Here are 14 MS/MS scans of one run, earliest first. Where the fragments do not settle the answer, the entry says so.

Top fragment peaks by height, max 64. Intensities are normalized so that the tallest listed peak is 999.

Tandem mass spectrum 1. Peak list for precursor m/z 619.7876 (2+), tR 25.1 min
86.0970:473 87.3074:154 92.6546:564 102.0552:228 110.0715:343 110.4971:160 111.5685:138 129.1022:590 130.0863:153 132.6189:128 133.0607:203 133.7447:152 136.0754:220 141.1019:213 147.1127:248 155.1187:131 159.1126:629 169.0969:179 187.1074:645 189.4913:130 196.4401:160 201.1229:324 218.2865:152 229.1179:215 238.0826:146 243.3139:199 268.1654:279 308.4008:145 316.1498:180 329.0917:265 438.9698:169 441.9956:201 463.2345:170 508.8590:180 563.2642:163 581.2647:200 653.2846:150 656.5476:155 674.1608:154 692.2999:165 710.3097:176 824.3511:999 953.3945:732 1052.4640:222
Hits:
  VSVEGGEERYN | 0.99
Formula: C51H79N15O21 | Matched intensity: 48% | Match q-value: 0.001 | Precursor neutral mass: 1237.561 Da
Labelled peaks:
* 102.0552 = E immonium
* 133.0607 = y1
* 136.0754 = Y immonium
* 159.1126 = a2
* 169.0969 = b2-H2O
* 187.1074 = b2
* 201.1229 = internal VE-CO
* 229.1179 = internal VE
* 268.1654 = b3-H2O
* 316.1498 = internal SVE
* 581.2647 = y4
* 692.2999 = y5-H2O
* 710.3097 = y5
* 824.3511 = y7
* 953.3945 = y8
* 1052.4640 = y9

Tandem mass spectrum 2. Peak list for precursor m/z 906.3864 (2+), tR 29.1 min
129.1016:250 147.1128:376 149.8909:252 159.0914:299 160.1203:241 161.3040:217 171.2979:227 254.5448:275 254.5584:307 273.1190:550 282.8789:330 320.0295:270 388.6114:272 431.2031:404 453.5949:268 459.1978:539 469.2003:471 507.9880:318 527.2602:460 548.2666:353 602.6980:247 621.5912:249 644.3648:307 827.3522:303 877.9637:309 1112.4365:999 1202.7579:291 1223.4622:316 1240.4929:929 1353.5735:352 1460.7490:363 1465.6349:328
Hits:
  ASNWLQGSC[+57.0215]THTQGDK + a sodium ion in place of a proton (+21.982 Da) (site open) | 0.40
Precursor neutral mass: 1810.758 Da
Labelled peaks:
* 129.1016 = y1-H2O
* 147.1128 = y1
* 159.0914 = W immonium
* 273.1190 = b3
* 431.2031 = a4
* 459.1978 = b4
* 469.2003 = y4
* 827.3522 = y14++
* 1112.4365 = y10
* 1223.4622 = y11-NH3
* 1240.4929 = y11
* 1353.5735 = y12

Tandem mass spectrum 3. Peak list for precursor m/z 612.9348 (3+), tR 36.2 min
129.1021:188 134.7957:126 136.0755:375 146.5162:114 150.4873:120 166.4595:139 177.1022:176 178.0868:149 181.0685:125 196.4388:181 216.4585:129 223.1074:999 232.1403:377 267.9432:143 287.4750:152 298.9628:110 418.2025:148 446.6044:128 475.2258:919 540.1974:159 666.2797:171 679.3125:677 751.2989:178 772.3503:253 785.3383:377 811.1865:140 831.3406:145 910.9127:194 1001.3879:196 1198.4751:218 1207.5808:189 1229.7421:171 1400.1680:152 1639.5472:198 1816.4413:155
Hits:
  SYGDRSYGDRGFGGEGR via the M+1 peak | 0.85
Formula: C76H110N26O28 | Matched intensity: 48% | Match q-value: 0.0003 | Precursor neutral mass: 1835.783 Da (M+1 peak)
Labelled peaks:
* 136.0755 = Y immonium
* 223.1074 = a2
* 232.1403 = y2
* 418.2025 = y4
* 475.2258 = y5
* 666.2797 = b6
* 679.3125 = y7
* 831.3406 = b16++
* 1001.3879 = b9

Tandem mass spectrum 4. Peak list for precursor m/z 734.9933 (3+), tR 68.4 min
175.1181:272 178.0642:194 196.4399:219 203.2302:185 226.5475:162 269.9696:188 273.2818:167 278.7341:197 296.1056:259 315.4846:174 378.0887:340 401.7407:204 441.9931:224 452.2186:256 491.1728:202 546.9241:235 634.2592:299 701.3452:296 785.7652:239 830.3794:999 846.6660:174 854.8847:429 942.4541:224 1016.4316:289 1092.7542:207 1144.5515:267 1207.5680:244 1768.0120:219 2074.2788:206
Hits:
  LGC[+57.0215]YFC[+57.0215]NDVVAPGDSTRDR via the M+1 peak | 0.90
Formula: C91H140N28O32S2 | Matched intensity: 16% | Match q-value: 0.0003 | Precursor neutral mass: 2201.958 Da (M+1 peak)
Labelled peaks:
* 175.1181 = y1
* 452.2186 = y8++
* 854.8847 = y15++
* 1016.4316 = y17++

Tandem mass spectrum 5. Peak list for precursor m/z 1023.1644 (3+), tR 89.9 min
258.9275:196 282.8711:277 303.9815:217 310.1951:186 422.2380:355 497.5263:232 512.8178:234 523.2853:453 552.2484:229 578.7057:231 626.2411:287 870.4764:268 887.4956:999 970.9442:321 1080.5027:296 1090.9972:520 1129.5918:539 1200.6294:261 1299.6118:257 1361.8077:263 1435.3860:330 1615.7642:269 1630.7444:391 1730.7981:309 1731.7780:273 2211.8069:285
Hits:
  QDWDQRQTIQC[+57.0215]AVTHAAGNPPAVTFQK | 0.90
Formula: C132H203N41O42S | Matched intensity: 47% | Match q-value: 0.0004 | Precursor neutral mass: 3066.471 Da
Labelled peaks:
* 422.2380 = y3
* 523.2853 = y4
* 870.4764 = y8-NH3
* 887.4956 = y8
* 1090.9972 = b19++
* 1129.5918 = y11
* 1200.6294 = y12
* 1299.6118 = b10
* 1730.7981 = b14

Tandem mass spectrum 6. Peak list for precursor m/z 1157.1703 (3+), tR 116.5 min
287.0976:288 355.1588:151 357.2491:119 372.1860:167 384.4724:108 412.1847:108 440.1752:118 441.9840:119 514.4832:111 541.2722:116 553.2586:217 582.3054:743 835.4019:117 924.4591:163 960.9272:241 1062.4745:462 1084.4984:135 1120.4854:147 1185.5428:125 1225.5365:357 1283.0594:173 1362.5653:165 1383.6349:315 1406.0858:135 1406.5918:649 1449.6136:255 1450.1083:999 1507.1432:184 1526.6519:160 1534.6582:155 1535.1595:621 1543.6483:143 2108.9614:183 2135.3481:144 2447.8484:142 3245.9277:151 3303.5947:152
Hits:
  GDNLGLSSC[+57.0215]NPNDGFGRYC[+57.0215]PTTC[+57.0215]GVADYMLR via the M+2 peak | 0.85
Formula: C143H219N43O50S4 | Matched intensity: 69% | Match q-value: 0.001 | Precursor neutral mass: 3468.489 Da (M+2 peak)
Labelled peaks:
* 287.0976 = b3
* 440.1752 = b5-NH3
* 553.2586 = b6-NH3
* 582.3054 = y4
* 924.4591 = y8
* 1062.4745 = y18++
* 1084.4984 = y9
* 1185.5428 = y10
* 1225.5365 = y21++
* 1362.5653 = y23++
* 1383.6349 = y12
* 1406.0858 = y24++
* 1406.5918 = y24++ isotope
* 1449.6136 = y25++
* 1450.1083 = y25++ isotope
* 1526.6519 = y13-NH3
* 1534.6582 = y27++
* 1535.1595 = y27++ isotope

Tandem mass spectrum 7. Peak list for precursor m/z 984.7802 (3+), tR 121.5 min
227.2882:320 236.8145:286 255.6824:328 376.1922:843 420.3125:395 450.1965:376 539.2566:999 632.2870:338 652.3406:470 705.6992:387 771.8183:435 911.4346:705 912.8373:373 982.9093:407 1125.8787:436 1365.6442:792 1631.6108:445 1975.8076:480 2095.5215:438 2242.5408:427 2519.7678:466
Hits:
  YSQAIQGYTDSGLDSPEDLC[+57.0215]VLYSNR via the M+1 peak | 0.40
  YSQAIQ[+0.9840]GYTDSGLDSPEDLC[+57.0215]VLYSNR | 0.15
Either deamidation, or the instrument picked a heavier isotope.
Precursor neutral mass: 2951.319 Da (M+1 peak)
Labelled peaks under the best match:
* 376.1922 = y3
* 450.1965 = b4
* 539.2566 = y4
* 652.3406 = y5
* 1365.6442 = y11

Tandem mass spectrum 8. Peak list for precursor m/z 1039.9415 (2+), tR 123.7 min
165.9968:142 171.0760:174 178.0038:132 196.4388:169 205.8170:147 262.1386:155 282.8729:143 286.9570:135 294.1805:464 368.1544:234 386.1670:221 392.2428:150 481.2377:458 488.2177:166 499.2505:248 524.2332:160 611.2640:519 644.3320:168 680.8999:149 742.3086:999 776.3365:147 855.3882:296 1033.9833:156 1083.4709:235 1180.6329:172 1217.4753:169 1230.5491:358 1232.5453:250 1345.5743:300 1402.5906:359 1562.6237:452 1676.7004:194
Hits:
  GTTSGLC[+57.0215]GN[+0.9840]FNNIMSDDFK | 0.98
Formula: C86H131N23O33S2 | Matched intensity: 56% | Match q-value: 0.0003 | Precursor neutral mass: 2077.868 Da
Labelled peaks:
* 294.1805 = y2
* 386.1670 = b5-H2O
* 499.2505 = b6-H2O
* 524.2332 = y4
* 611.2640 = y5
* 742.3086 = y6
* 855.3882 = y7
* 1083.4709 = y9
* 1230.5491 = y10
* 1345.5743 = y11
* 1402.5906 = y12
* 1562.6237 = y13

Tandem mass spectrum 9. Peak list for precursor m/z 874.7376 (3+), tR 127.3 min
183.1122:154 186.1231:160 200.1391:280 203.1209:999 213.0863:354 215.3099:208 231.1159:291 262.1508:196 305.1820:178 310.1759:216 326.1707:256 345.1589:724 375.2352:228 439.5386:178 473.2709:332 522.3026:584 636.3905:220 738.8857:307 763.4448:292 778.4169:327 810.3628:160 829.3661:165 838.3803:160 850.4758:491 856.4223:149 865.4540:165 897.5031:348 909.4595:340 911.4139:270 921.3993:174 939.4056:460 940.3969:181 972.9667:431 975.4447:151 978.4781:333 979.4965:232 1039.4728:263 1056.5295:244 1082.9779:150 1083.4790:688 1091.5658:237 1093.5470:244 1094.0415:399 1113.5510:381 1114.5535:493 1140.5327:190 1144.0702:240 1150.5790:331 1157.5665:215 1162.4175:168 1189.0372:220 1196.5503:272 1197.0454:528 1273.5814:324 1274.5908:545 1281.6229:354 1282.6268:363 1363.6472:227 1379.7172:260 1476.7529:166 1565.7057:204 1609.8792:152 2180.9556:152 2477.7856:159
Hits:
  MVNISEQFGPTDMGNESQIFISR with a sodium ion in place of a proton (+21.982 Da) (unlocalised) | 0.90
Precursor neutral mass: 2621.191 Da
Labelled peaks:
* 203.1209 = a2
* 231.1159 = b2
* 262.1508 = y2
* 345.1589 = b3
* 375.2352 = y3
* 522.3026 = y4
* 763.4448 = y6
* 850.4758 = y7
* 1039.4728 = y18++
* 1082.9779 = y19++
* 1150.5790 = y10
* 1196.5503 = y21++
* 1197.0454 = y21++ isotope
* 1281.6229 = y11
* 1282.6268 = y11 isotope

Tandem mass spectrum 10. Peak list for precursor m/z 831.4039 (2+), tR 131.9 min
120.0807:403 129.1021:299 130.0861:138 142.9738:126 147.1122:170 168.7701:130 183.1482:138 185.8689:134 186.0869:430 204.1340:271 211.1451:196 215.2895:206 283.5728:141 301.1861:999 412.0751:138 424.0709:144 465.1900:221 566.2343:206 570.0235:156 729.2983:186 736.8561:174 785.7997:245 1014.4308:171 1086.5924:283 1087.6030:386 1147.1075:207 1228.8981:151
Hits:
  C[+39.9949]LAHTYLGDFSLPGK | 0.70
Precursor neutral mass: 1660.793 Da
Labelled peaks:
* 120.0807 = F immonium
* 129.1021 = y1-H2O
* 130.0861 = y1-NH3
* 147.1122 = y1
* 183.1482 = internal LP-CO
* 204.1340 = y2
* 211.1451 = internal LP
* 301.1861 = y3
* 465.1900 = b4
* 566.2343 = b5
* 729.2983 = b6
* 1014.4308 = b9

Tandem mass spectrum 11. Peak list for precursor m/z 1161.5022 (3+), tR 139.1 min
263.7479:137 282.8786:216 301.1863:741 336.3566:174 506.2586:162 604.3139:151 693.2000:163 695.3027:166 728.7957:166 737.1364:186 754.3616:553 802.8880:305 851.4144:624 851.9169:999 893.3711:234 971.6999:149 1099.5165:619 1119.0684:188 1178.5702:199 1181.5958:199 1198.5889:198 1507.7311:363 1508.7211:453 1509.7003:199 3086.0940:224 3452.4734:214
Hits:
  MAPFDGSAWEEEDDEAPPPPDVPYYNNFPGK via the M+1 peak | 0.60
Precursor neutral mass: 3481.485 Da (M+1 peak)
Labelled peaks:
* 301.1863 = y3
* 506.2586 = internal PPPDV
* 754.3616 = y13++
* 802.8880 = y14++
* 851.4144 = y15++
* 851.9169 = y15++ isotope
* 1099.5165 = y9
* 1198.5889 = y10

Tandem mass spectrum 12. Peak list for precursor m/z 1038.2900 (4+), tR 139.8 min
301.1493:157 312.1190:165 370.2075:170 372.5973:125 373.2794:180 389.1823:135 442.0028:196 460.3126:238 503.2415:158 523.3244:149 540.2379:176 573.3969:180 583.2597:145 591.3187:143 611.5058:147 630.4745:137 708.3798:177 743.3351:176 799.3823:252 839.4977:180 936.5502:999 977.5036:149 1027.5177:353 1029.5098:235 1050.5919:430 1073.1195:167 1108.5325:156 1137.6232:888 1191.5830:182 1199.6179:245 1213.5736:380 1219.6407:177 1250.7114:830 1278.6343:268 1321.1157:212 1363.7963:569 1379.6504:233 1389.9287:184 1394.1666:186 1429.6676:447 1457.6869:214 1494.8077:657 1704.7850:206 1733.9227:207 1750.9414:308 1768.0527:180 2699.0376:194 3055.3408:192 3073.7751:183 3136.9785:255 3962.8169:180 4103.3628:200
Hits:
  ATQSSTPTAFRGSSPQGLDDPALLQQMLLSNPHELSLLK via the M+1 peak | 0.85
Formula: C180H294N50O60S | Matched intensity: 44% | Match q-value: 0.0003 | Precursor neutral mass: 4149.131 Da (M+1 peak)
Labelled peaks:
* 301.1493 = b3
* 370.2075 = internal LQQ
* 373.2794 = y3
* 460.3126 = y4
* 523.3244 = internal PALLQ
* 573.3969 = y5
* 839.4977 = y7
* 936.5502 = y8
* 1050.5919 = y9
* 1073.1195 = y19++
* 1137.6232 = y10
* 1191.5830 = b24-NH3++
* 1250.7114 = y11
* 1363.7963 = y12
* 1379.6504 = b14
* 1733.9227 = y15-NH3
* 1750.9414 = y15

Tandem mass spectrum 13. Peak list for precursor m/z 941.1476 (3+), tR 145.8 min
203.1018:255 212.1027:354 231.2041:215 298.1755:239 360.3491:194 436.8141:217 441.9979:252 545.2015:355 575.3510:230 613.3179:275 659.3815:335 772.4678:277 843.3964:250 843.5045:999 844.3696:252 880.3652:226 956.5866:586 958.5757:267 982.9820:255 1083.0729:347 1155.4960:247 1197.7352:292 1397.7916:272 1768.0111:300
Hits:
  PNMSDLGQSLYAM[+15.9949]AEQLIALENRLK | 0.90
Formula: C121H201N33O40S2 | Matched intensity: 43% | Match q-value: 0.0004 | Precursor neutral mass: 2820.421 Da
Labelled peaks:
* 212.1027 = b2
* 545.2015 = b5
* 659.3815 = y5
* 772.4678 = y6
* 843.5045 = y7
* 956.5866 = y8
* 1197.7352 = y10

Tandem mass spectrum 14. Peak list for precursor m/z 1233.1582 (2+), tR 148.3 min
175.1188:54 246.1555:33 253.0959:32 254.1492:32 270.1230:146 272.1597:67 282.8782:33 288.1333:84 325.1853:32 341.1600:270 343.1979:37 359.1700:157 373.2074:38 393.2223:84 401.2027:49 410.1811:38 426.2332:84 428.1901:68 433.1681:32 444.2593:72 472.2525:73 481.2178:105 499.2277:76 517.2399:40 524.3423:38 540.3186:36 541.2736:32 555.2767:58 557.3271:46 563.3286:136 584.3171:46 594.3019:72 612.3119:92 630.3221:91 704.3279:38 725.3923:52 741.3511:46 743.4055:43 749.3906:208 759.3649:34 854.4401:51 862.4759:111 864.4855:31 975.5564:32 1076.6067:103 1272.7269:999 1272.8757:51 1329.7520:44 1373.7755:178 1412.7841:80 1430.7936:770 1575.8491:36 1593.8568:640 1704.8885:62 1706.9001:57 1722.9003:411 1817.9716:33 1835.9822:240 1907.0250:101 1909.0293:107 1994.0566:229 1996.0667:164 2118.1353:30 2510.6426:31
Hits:
  NKEVTLWEVLLSEYISEQKR via the M+1 peak | 0.50
Precursor neutral mass: 2464.302 Da (M+1 peak)
Labelled peaks:
* 175.1188 = y1
* 555.2767 = b5-NH3
* 630.3221 = y5-NH3
* 743.4055 = y6-NH3
* 854.4401 = b7-NH3
* 1412.7841 = b12
* 1575.8491 = y13-H2O
* 1593.8568 = y13
* 1704.8885 = b14
* 1817.9716 = b15
* 1994.0566 = y16

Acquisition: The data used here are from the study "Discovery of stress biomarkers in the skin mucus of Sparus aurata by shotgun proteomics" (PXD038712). Organism: Sparus aurata. The sample: material: skin mucus; treatment: hypoxia. The proteins had been digested by trypsin. The mass spectrometer was Q Exactive.